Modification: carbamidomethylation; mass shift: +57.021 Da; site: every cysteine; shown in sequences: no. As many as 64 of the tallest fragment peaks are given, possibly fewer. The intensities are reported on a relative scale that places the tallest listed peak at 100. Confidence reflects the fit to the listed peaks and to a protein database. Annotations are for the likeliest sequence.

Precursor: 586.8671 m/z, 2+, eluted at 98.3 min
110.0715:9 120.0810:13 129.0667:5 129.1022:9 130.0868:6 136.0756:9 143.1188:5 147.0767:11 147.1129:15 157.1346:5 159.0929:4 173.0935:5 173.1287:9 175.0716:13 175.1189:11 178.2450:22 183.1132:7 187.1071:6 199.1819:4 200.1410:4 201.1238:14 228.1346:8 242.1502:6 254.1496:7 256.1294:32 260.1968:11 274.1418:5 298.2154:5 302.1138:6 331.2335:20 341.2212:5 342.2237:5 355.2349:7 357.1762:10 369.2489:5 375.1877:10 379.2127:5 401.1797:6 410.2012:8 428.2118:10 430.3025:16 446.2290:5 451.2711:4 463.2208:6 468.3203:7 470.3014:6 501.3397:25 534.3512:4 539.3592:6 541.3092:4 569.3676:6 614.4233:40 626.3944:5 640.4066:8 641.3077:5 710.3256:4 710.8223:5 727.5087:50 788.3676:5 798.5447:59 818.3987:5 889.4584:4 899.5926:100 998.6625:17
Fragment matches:
m/z 129.1022: y1-H2O
m/z 130.0868: y1-NH3
m/z 147.0767: a2
m/z 147.1129: y1
m/z 173.0935: TA internal
m/z 173.1287: VT-CO internal
m/z 175.0716: b2
m/z 183.1132: VT-H2O internal
m/z 187.1071: SV internal
m/z 201.1238: VT internal
m/z 242.1502: AVA internal
m/z 256.1294: b3-H2O
m/z 260.1968: y2
m/z 274.1418: b3
m/z 298.2154: ALL internal
m/z 331.2335: y3
m/z 355.2349: LAVA internal
m/z 357.1762: b4-H2O
m/z 369.2489: ALLA internal
m/z 375.1877: b4
m/z 428.2118: b5-H2O
m/z 430.3025: y4
m/z 446.2290: b5
m/z 501.3397: y5
m/z 614.4233: y6
m/z 727.5087: y7
m/z 798.5447: y8
m/z 899.5926: y9
m/z 998.6625: y10
Peptide: SSVTALLAVALK
Certainty: firm
Precursor mass error: +1.7 ppm | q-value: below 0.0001 | Neutral mass: 1171.720 Da

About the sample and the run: The biological material was derived from Moorella thermoacetica ATCC 39073. Sample details: strain: ATCC 39073. Digested with trypsin. MS/MS on Orbitrap Fusion Lumos, fragmentation by HCD.